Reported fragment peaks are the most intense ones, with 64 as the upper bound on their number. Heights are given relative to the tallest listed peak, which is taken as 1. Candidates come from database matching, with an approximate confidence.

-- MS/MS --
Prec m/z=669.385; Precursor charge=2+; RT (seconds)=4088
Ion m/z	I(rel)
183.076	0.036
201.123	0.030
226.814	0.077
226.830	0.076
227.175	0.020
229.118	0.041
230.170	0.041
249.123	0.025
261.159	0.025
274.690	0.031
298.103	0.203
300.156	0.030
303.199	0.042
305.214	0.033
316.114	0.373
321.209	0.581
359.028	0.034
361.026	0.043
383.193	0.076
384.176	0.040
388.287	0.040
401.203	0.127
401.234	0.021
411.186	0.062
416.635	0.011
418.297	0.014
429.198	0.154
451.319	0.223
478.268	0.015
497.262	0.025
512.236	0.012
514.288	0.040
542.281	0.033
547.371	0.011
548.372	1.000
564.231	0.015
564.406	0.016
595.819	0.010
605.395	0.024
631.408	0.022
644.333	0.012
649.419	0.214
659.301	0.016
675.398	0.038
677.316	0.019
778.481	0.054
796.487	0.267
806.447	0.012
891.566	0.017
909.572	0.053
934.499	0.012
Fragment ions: y1 451.319 | y2 548.372 | y3 649.419 | y4 796.487 | y5 909.572 | b3 316.114 | b4 429.198 | b5 542.281 | y3-H2O 631.408 | y4-H2O 778.481 | y5-H2O 891.566 | b2-H2O 183.076 | b3-H2O 298.103 | b4-H2O 411.186 | a4 401.203 | a5 514.288 | int DL-CO 201.123 | int LI 227.175 | int DL 229.118 | int FT 249.123 | int IF 261.159 | int ADL 300.156 | cleaved tag 305.214
First choice: EADLIFTPK[TMTpro] [0.99]
Modifications: a TMTpro tag on K9 | Calculated mass: 1336.7563 Da | Bonds covered: 6 of 8 | Protein's organism: Bdellovibrio bacteriovorus | Measured neutral mass: 1336.755 Da | Stretches of unproven order: E1-D3

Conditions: Digested with trypsin. MS/MS acquired on Orbitrap Fusion Lumos.